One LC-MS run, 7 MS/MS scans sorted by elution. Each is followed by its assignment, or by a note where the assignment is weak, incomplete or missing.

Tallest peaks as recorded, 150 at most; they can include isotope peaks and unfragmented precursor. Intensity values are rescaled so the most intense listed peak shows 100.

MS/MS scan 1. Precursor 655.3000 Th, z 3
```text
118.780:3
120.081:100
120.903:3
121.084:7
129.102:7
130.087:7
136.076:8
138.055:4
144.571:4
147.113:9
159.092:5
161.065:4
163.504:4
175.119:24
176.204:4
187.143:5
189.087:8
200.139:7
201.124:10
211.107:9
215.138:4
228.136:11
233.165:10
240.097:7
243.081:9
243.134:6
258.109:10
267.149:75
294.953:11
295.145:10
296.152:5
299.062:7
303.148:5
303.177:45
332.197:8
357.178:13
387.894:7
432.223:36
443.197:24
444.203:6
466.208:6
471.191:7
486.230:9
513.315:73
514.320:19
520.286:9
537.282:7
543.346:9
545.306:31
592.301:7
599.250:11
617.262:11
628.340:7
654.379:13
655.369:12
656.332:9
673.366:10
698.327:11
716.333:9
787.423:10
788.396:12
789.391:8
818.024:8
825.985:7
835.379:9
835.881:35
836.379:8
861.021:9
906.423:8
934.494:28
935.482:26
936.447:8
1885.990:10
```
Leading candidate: EMDLQVQNAM[+15.9949]DQLEQR
Confidence: almost certain
Formula: C78H130N24O31S2 | Theoretical neutral mass: 1962.8775 Da | Protein match: Inhibitor of growth protein 3 (ING3, Q9NXR8) | Organism: Homo sapiens
Fragment assignments: 175.119 -> y1, 303.177 -> y2, 432.223 -> y3, 545.306 -> y4, 673.366 -> y5, 788.396 -> y6, 617.262 -> b5, 716.333 -> b6, 243.081 -> b2-H2O, 471.191 -> b4-H2O, 599.250 -> b5-H2O, 698.327 -> b6-H2O, 357.178 -> internal DLQ

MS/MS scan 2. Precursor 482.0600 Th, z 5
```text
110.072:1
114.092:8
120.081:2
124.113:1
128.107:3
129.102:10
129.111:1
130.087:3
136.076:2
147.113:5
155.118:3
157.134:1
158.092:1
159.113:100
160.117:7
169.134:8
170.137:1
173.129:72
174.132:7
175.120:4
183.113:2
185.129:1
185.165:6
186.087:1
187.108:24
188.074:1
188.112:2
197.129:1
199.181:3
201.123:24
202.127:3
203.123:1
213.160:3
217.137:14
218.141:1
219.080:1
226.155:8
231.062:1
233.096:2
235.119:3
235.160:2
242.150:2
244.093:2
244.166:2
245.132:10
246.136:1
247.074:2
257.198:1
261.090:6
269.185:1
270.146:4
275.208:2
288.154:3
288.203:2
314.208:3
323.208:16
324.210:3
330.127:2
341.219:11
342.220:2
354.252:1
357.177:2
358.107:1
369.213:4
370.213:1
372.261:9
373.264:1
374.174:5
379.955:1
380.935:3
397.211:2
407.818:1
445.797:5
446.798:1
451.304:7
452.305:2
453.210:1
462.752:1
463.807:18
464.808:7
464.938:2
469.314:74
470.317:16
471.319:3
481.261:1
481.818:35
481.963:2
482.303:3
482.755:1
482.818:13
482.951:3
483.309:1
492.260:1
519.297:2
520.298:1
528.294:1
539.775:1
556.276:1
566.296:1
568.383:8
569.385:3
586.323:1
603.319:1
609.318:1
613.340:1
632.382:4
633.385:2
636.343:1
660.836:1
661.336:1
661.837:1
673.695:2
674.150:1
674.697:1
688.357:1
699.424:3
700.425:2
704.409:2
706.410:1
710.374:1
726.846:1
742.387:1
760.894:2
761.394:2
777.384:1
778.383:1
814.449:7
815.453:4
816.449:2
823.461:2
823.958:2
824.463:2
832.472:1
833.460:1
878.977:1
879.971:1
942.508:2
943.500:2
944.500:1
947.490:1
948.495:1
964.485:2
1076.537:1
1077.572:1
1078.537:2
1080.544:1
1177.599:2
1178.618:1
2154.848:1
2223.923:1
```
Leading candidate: SVTVIMEPHKEVLQDMVPPKK as its M+1 isotope
Confidence: about even
Lower-ranked matches: SVTVIMEPHKEVLQ[+0.9840]DMVPPKK (less likely)
Deamidation and a 13C precursor both add about 1 Da.
Protein match: Transformation/transcription domain-associated protein (TRRAP, Q9Y4A5) | Organism: Homo sapiens
Fragment assignments for the first candidate: 147.113 -> y1, 275.208 -> y2, 372.261 -> y3, 469.314 -> y4, 235.160 -> y4++, 568.383 -> y5, 699.424 -> y6, 814.449 -> y7, 942.508 -> y8, 528.294 -> y9++, 823.461 -> y14++, 673.695 -> y17+++, 187.108 -> b2, 288.154 -> b3, 129.102 -> y1-H2O, 130.087 -> y1-NH3, 257.198 -> y2-H2O, 354.252 -> y3-H2O, 451.304 -> y4-H2O, 462.752 -> y8-H2O++, 519.297 -> y9-H2O++, 878.977 -> y15-H2O++, 270.146 -> b3-H2O, 369.213 -> b4-H2O, 613.340 -> b6-H2O, 742.387 -> b7-H2O, 159.113 -> a2, 169.134 -> internal VP-CO, 173.129 -> internal VT-CO, 183.113 -> internal VT-H2O, 185.165 -> internal VI-CO, 197.129 -> internal VP, 201.123 -> internal VT, 213.160 -> internal VI, 217.137 -> internal IM-CO, 219.080 -> internal DM-CO, 226.155 -> internal PK, 233.096 -> internal ME-CO, 235.119 -> internal PH, 242.150 -> internal LQ, 244.093 -> internal QD, 245.132 -> internal IM, 247.074 -> internal DM, 261.090 -> internal ME, 314.208 -> internal TVI, 323.208 -> internal PPK, 341.219 -> internal VLQ, 357.177 -> internal LQD, 374.174 -> internal IME, 492.260 -> internal EPHK, 704.409 -> internal PHKEVL, 110.072 -> Imm-H, 160.117 -> a2 isotope, 170.137 -> internal VP-CO isotope, 174.132 -> internal VT-CO isotope, 188.112 -> b2 isotope, 202.127 -> internal VT isotope, 218.141 -> internal IM-CO isotope, 246.136 -> internal IM isotope, 324.210 -> internal PPK isotope, 342.220 -> internal VLQ isotope, 370.213 -> b4-H2O isotope, 373.264 -> y3 isotope, 452.305 -> y4-H2O isotope, 470.317 -> y4 isotope, 471.319 -> y4 2nd isotope, 569.385 -> y5 isotope, 700.425 -> y6 isotope, 815.453 -> y7 isotope, 816.449 -> y7 2nd isotope, 823.958 -> y14++ isotope, 824.463 -> y14++ 2nd isotope

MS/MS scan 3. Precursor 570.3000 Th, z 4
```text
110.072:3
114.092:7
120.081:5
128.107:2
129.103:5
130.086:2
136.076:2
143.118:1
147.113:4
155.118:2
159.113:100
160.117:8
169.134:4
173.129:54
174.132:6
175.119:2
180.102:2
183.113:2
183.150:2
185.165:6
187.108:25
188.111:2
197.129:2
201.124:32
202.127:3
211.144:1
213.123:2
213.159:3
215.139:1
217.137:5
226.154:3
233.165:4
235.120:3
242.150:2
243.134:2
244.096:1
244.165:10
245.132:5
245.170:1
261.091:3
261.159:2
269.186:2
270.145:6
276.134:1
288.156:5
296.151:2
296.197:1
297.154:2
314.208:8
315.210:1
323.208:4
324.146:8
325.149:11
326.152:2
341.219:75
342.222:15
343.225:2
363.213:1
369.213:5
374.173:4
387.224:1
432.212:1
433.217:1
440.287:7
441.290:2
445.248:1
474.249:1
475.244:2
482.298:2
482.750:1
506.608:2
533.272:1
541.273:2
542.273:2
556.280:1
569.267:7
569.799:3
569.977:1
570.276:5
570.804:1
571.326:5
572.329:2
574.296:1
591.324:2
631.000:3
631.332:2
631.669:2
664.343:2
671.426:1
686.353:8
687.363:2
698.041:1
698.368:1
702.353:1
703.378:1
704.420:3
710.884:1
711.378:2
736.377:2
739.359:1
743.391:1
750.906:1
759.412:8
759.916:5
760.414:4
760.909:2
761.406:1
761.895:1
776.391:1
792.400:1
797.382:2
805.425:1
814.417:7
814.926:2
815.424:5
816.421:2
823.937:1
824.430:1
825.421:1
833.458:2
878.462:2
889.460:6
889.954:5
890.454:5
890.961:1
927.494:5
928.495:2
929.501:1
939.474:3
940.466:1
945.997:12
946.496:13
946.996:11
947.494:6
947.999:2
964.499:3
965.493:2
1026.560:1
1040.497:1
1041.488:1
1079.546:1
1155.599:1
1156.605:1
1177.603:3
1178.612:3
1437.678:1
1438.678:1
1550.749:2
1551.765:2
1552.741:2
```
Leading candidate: SVTVIMEPHKEVLQDMVPPK as its M+1 isotope
Confidence: highly likely
Formula: C101H169N25O30S2 | Theoretical neutral mass: 2276.1909 Da | Protein match: Transformation/transcription domain-associated protein (TRRAP, Q9Y4A5) | Organism: Homo sapiens
Fragment assignments: 147.113 -> y1, 244.165 -> y2, 341.219 -> y3, 440.287 -> y4, 686.353 -> y6, 814.417 -> y7, 927.494 -> y8, 1026.560 -> y9, 1155.599 -> y10, 710.884 -> y12++, 759.412 -> y13++, 506.608 -> y13+++, 823.937 -> y14++, 889.460 -> y15++, 945.997 -> y16++, 631.000 -> y16+++, 187.108 -> b2, 288.156 -> b3, 387.224 -> b4, 129.103 -> y1-H2O, 130.086 -> y1-NH3, 226.154 -> y2-H2O, 323.208 -> y3-H2O, 797.382 -> y7-NH3, 750.906 -> y13-NH3++, 270.145 -> b3-H2O, 369.213 -> b4-H2O, 482.298 -> b5-H2O, 159.113 -> a2, 169.134 -> internal VP-CO, 173.129 -> internal VT-CO, 183.113 -> internal VT-H2O, 185.165 -> internal VI-CO, 197.129 -> internal VP, 201.124 -> internal VT, 213.159 -> internal VI, 217.137 -> internal IM-CO, 235.120 -> internal PH, 242.150 -> internal LQ, 245.132 -> internal IM, 261.091 -> internal ME, 296.197 -> internal TVI-H2O, 314.208 -> internal TVI, 363.213 -> internal PHK, 374.173 -> internal IME, 445.248 -> internal TVIM, 591.324 -> internal PHKEV, 110.072 -> Imm-H, 160.117 -> a2 isotope, 174.132 -> internal VT-CO isotope, 188.111 -> b2 isotope, 202.127 -> internal VT isotope, 245.170 -> y2 isotope, 315.210 -> internal TVI isotope, 342.222 -> y3 isotope, 343.225 -> y3 2nd isotope, 441.290 -> y4 isotope, 631.332 -> y16+++ isotope, 631.669 -> y16+++ 2nd isotope, 759.916 -> y13++ isotope, 760.414 -> y13++ 2nd isotope, 760.909 -> y13++ 3rd isotope, 815.424 -> y7 isotope, 816.421 -> y7 2nd isotope, 928.495 -> y8 isotope, 929.501 -> y8 2nd isotope, 946.496 -> y16++ isotope, 946.996 -> y16++ 2nd isotope, 947.494 -> y16++ 3rd isotope, 1156.605 -> y10 isotope

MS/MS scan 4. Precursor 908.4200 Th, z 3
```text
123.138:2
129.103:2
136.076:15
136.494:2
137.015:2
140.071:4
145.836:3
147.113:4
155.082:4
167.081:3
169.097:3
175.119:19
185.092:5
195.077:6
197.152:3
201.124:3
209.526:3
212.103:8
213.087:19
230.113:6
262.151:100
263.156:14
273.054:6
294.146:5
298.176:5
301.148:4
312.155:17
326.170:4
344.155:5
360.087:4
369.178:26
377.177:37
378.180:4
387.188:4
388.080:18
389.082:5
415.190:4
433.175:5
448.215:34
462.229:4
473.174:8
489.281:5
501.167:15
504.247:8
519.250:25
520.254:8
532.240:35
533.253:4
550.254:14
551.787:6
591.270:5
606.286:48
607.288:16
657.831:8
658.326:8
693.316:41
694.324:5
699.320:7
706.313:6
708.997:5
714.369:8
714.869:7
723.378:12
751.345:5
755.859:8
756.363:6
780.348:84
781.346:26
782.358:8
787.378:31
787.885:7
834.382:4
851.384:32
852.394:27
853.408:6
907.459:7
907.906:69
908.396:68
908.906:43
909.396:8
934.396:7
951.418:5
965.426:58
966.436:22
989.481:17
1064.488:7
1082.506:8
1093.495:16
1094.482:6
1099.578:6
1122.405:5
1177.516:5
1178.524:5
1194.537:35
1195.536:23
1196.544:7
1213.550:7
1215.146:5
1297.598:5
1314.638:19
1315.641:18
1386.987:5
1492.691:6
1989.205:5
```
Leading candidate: ETVGYSSSSALMTTLTQNASSSAADSR as its M+1 isotope
Confidence: highly likely
Formula: C109H180N32O47S | Theoretical neutral mass: 2721.2399 Da | Protein match: Inhibitor of growth protein 3 (ING3, Q9NXR8) | Organism: Homo sapiens
Fragment assignments: 175.119 -> y1, 262.151 -> y2, 377.177 -> y3, 448.215 -> y4, 519.250 -> y5, 606.286 -> y6, 693.316 -> y7, 780.348 -> y8, 851.384 -> y9, 965.426 -> y10, 1093.495 -> y11, 1194.537 -> y12, 387.188 -> b4, 550.254 -> b5, 1082.506 -> b11, 1213.550 -> b12, 1177.516 -> y12-NH3, 1492.691 -> y15-NH3, 213.087 -> b2-H2O, 312.155 -> b3-H2O, 369.178 -> b4-H2O, 532.240 -> b5-H2O, 706.313 -> b7-H2O, 951.418 -> b10-H2O, 1064.488 -> b11-H2O, 201.124 -> internal TV, 212.103 -> internal TQ-H2O, 230.113 -> internal TQ, 344.155 -> internal TQN, 136.076 -> Imm-Y, 263.156 -> y2 isotope, 378.180 -> y3 isotope, 520.254 -> y5 isotope, 607.288 -> y6 isotope, 694.324 -> y7 isotope, 781.346 -> y8 isotope, 852.394 -> y9 isotope, 966.436 -> y10 isotope, 1178.524 -> y12-NH3 isotope, 1195.536 -> y12 isotope, 1196.544 -> y12 2nd isotope

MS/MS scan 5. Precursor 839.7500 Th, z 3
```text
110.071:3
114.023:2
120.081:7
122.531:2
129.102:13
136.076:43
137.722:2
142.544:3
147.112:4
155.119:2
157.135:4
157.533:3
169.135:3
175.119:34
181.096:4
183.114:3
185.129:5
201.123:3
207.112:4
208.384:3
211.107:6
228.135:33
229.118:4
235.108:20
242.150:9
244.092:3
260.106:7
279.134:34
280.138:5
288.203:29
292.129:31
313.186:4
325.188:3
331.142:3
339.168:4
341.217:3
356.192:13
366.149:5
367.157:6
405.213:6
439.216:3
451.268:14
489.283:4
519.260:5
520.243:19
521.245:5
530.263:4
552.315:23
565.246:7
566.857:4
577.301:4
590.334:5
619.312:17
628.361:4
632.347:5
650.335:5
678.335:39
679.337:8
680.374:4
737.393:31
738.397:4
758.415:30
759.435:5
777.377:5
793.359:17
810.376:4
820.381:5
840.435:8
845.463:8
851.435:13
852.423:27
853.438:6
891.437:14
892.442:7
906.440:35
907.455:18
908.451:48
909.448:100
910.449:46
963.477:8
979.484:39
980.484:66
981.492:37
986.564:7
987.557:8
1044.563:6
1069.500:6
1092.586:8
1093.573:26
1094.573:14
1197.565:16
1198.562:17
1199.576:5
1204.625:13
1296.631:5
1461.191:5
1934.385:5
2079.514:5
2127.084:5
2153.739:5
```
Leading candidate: YAMQALDIYQVQIAGN[+0.9840]GQTYIR
Confidence: almost certain
Formula: C112H173N29O35S | Theoretical neutral mass: 2516.2370 Da | Protein match: Transformation/transcription domain-associated protein (TRRAP, Q9Y4A5) | Organism: Homo sapiens
Fragment assignments: 175.119 -> y1, 288.203 -> y2, 451.268 -> y3, 552.315 -> y4, 680.374 -> y5, 737.393 -> y6, 852.423 -> y7, 909.448 -> y8, 980.484 -> y9, 1093.573 -> y10, 235.108 -> b2, 366.149 -> b3, 565.246 -> b5, 678.335 -> b6, 793.359 -> b7, 906.440 -> b8, 1069.500 -> b9, 1197.565 -> b10, 1296.631 -> b11, 891.437 -> y8-H2O, 207.112 -> a2, 650.335 -> a6, 157.135 -> internal AL-CO, 185.129 -> internal AL, 201.123 -> internal LD-CO, 228.135 -> internal QV, 229.118 -> internal LD, 242.150 -> internal QI, 244.092 -> internal AGN[+0.9840], 260.106 -> internal MQ, 292.129 -> internal YQ, 313.186 -> internal QAL, 331.142 -> internal AMQ, 341.217 -> internal VQI, 356.192 -> internal QVQ, 405.213 -> internal IYQ, 519.260 -> internal YQVQ, 520.243 -> internal DIYQ, 136.076 -> Imm-Y, 521.245 -> internal DIYQ isotope, 679.337 -> b6 isotope, 738.397 -> y6 isotope, 892.442 -> y8-H2O isotope, 910.449 -> y8 isotope, 981.492 -> y9 isotope, 1094.573 -> y10 isotope, 1198.562 -> b10 isotope, 1199.576 -> b10 2nd isotope

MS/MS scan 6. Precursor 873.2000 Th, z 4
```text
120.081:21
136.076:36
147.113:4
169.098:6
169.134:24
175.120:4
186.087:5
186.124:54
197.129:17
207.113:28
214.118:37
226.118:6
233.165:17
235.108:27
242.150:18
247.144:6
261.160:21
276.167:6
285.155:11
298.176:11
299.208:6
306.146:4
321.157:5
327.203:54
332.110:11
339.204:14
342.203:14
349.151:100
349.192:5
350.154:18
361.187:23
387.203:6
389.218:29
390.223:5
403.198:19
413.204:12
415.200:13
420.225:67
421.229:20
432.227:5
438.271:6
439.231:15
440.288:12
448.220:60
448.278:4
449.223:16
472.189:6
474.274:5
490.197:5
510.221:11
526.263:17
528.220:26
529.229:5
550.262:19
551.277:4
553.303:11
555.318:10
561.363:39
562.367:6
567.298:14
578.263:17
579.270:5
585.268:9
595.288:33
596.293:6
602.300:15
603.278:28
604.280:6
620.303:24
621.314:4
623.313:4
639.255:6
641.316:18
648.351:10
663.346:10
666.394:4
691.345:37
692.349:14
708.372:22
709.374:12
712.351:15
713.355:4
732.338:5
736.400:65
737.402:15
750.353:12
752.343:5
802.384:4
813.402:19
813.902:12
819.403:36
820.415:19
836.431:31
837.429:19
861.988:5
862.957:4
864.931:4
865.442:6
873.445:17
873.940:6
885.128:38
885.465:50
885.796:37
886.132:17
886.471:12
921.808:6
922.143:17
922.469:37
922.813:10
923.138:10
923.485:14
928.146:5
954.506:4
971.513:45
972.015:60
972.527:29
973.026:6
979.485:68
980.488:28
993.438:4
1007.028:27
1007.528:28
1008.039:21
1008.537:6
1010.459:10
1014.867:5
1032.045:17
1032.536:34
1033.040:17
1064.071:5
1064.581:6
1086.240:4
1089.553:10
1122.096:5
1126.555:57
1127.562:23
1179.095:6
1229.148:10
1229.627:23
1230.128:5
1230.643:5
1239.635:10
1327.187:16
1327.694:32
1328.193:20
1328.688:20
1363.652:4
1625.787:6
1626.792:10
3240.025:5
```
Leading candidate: YANVFLQPVTDDIAPGYHSIVQ[+0.9840]RPMDLSTIK
Confidence: highly likely
Formula: C158H245N39O48S | Theoretical neutral mass: 3488.7650 Da | Protein match: Bromodomain-containing protein 8 (BRD8, Q9H0E9) | Organism: Homo sapiens
Fragment assignments: 147.113 -> y1, 448.278 -> y4, 561.363 -> y5, 923.485 -> y16++, 972.015 -> y17++, 648.351 -> y17+++, 1064.071 -> y19++, 1179.095 -> y21++, 1229.627 -> y22++, 1327.694 -> y24++, 928.146 -> y25+++, 1014.867 -> y27+++, 235.108 -> b2, 349.151 -> b3, 448.220 -> b4, 595.288 -> b5, 708.372 -> b6, 836.431 -> b7, 1032.536 -> b9, 1363.652 -> b12, 736.400 -> y13-NH3++, 578.263 -> b5-NH3, 691.345 -> b6-NH3, 819.403 -> b7-NH3, 1626.792 -> b15-H2O, 207.113 -> a2, 321.157 -> a3, 420.225 -> a4, 567.298 -> a5, 226.118 -> internal APG, 285.155 -> internal ANV, 298.176 -> internal PVT, 332.110 -> internal TDD, 339.204 -> internal LQP, 342.203 -> internal IVQ[+0.9840], 361.187 -> internal NVF, 389.218 -> internal FLQ, 413.204 -> internal PVTD, 432.227 -> internal ANVF, 438.271 -> internal LQPV, 474.274 -> internal NVFL, 641.316 -> internal PVTDDI, 120.081 -> Imm-F, 136.076 -> Imm-Y, 350.154 -> b3 isotope, 390.223 -> internal FLQ isotope, 421.229 -> a4 isotope, 449.223 -> b4 isotope, 562.367 -> y5 isotope, 579.270 -> b5-NH3 isotope, 596.293 -> b5 isotope, 692.349 -> b6-NH3 isotope, 709.374 -> b6 isotope, 837.429 -> b7 isotope, 1064.581 -> y19++ isotope, 1230.128 -> y22++ isotope, 1328.193 -> y24++ isotope, 1328.688 -> y24++ 2nd isotope

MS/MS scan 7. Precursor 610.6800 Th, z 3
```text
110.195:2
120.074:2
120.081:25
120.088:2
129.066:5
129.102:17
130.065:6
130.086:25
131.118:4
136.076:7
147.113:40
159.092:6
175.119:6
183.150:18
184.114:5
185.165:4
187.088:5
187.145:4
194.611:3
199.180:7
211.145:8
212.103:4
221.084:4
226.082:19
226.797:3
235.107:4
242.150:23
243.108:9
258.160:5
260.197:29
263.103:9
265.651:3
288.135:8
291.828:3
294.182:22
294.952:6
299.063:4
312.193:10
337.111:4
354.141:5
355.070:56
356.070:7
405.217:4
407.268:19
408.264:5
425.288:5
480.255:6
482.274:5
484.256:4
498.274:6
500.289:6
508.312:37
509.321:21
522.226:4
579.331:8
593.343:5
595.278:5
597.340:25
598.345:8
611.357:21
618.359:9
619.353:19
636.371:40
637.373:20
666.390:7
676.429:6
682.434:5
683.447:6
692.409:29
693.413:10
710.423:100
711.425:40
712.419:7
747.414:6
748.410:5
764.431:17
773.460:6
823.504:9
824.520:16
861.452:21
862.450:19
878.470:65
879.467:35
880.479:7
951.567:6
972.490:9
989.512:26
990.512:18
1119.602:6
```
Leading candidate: LPLTWVLQNQQTFLK as its M+1 isotope
Confidence: highly likely
Formula: C87H137N21O22 | Theoretical neutral mass: 1828.0247 Da | Protein match: Transformation/transcription domain-associated protein (TRRAP, Q9Y4A5) | Organism: Homo sapiens
Fragment assignments: 147.113 -> y1, 260.197 -> y2, 407.268 -> y3, 508.312 -> y4, 636.371 -> y5, 764.431 -> y6, 878.470 -> y7, 211.145 -> b2, 710.423 -> b6, 823.504 -> b7, 951.567 -> b8, 129.102 -> y1-H2O, 130.086 -> y1-NH3, 618.359 -> y5-H2O, 861.452 -> y7-NH3, 989.512 -> y8-NH3, 593.343 -> b5-H2O, 692.409 -> b6-H2O, 183.150 -> a2, 682.434 -> a6, 242.150 -> internal LQ, 243.108 -> internal QN, 288.135 -> internal TW, 294.182 -> internal PLT-H2O, 312.193 -> internal PLT, 498.274 -> internal PLTW, 500.289 -> internal LTWV, 597.340 -> internal PLTWV, 120.081 -> Imm-F, 159.092 -> Imm-W, 598.345 -> internal PLTWV isotope, 637.373 -> y5 isotope, 693.413 -> b6-H2O isotope, 711.425 -> b6 isotope, 862.450 -> y7-NH3 isotope, 879.467 -> y7 isotope, 990.512 -> y8-NH3 isotope

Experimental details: The sample was obtained from Homo sapiens. Digestion protease: trypsin. Note that fragmentation was by HCD.